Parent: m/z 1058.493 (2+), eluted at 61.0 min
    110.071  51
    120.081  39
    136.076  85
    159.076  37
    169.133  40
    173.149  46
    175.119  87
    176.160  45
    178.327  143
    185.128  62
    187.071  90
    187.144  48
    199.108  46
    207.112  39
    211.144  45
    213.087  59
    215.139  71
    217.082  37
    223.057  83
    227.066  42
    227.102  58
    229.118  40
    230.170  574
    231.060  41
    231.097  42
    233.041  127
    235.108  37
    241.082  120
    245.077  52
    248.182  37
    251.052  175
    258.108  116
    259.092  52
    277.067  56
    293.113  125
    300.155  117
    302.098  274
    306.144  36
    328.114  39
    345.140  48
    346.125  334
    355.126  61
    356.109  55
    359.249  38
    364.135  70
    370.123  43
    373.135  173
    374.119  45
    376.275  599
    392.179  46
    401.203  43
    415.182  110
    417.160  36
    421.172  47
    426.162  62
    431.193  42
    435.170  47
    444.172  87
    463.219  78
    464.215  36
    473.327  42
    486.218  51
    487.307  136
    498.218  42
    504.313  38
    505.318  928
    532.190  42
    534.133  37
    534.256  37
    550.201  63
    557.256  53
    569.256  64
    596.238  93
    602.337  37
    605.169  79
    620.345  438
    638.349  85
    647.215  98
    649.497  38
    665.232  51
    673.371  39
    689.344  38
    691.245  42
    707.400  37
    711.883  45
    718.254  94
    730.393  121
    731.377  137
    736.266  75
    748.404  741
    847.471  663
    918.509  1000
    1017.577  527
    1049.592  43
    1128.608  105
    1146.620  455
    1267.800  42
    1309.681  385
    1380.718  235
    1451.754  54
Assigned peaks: [(136.076, "imm(Y)"), (159.076, "internal AD-28"), (185.128, "internal LA"), (187.071, "internal AD"), (187.144, "internal TL-28"), (207.112, "internal AY-28"), (215.139, "internal TL"), (217.082, "internal DE-28"), (223.057, "a2"), (227.066, "internal DE-18"), (229.118, "internal EV"), (230.170, "intact tag"), (231.060, "internal DD"), (233.041, "b2-18"), (235.108, "internal AY"), (245.077, "internal DE"), (251.052, "b2"), (258.108, "internal DAA"), (293.113, "internal YE"), (300.155, "internal LAD"), (302.098, "internal ADD"), (306.144, "internal AAY"), (346.125, "b3-18"), (355.126, "internal QDE-18"), (359.249, "y1-17"), (364.135, "b3"), (373.135, "internal QDE"), (376.275, "y1"), (392.179, "internal YEV"), (401.203, "internal TLAD"), (415.182, "internal LADD"), (417.160, "b4-18"), (421.172, "internal DAAY"), (435.170, "b4"), (463.219, "internal AYEV"), (487.307, "y2-18"), (505.318, "y2"), (532.190, "b5-18"), (550.201, "b5"), (602.337, "y3-18"), (620.345, "y3"), (647.215, "b6-18"), (665.232, "b6"), (718.254, "b7-18"), (730.393, "y4-18"), (731.377, "y4-17"), (736.266, "b7"), (748.404, "y4"), (847.471, "y5"), (918.509, "y6"), (1017.577, "y7"), (1128.608, "y8-18"), (1146.620, "y8"), (1309.681, "y9"), (1380.718, "y10"), (1451.754, "y11")]
Top hit: C[+45.9877]TLADDAAYEVAVQDEK[+229.1629]
Estimated confidence: 99%
Could also be: none found
PTMs: methylthio (MMTS) blocking on C1 and a TMT 6/10/11-plex tag on K17; Calculated mass: 2114.9703 Da; Explained intensity: 81%; Bonds covered: 15 of 16; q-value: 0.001; Protein's organism: Mus musculus; Stretches of unproven order: C1-T2

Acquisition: Source species: Mus musculus. The sample: strain: C57BL/6J; material: quadriceps muscle; extract: TiO2 phosphopeptide enrichment (acetyl-lysine flow-through); sex: male; mixed groups: young, aged, aged + Corylin, pooled reference. The digesting enzyme was trypsin. The spectra were recorded on Orbitrap Fusion Lumos.